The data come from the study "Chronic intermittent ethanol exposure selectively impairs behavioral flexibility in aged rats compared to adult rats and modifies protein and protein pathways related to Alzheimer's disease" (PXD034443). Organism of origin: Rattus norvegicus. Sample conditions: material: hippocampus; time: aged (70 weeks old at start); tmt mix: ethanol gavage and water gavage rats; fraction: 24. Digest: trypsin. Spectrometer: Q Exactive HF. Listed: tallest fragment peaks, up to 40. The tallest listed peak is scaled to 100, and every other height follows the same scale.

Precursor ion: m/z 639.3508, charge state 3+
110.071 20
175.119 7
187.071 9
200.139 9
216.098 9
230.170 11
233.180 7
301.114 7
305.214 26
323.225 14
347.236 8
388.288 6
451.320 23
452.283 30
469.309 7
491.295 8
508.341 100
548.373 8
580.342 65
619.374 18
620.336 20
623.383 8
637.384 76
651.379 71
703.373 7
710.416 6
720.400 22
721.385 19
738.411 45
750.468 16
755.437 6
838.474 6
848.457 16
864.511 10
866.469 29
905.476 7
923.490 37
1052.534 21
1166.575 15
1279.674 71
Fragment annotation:
- y1, 451.320
- y2, 508.341
- y3, 637.384
- y4, 750.468
- y5, 864.511
- b1, 452.283
- b2, 580.342
- b3, 651.379
- b4, 738.411
- b5, 866.469
- b6, 923.490
- b7, 1052.534
- b8, 1166.575
- y3-H2O, 619.374
- b4-H2O, 720.400
- b4-NH3, 721.385
- b5-H2O, 848.457
- b6-H2O, 905.476
- a3, 623.383
- a4, 710.416
- a5, 838.474
- int GE, 187.071
- int SQ, 216.098
- int GEN, 301.114
- intact tag, 305.214
Match: [+304.2071]-FQASQGENLEGK[+304.2071]
Posterior probability: 99%
Modifications: a TMTpro tag on the N-terminus and a TMTpro tag on K12 | Error: +0.5 ppm | Intensity explained: 77% | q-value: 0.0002 | Source protein: Pogo transposable element derived with ZNF domain (Pogz, A0ABK0LDR4) | Position in protein: 1093-1104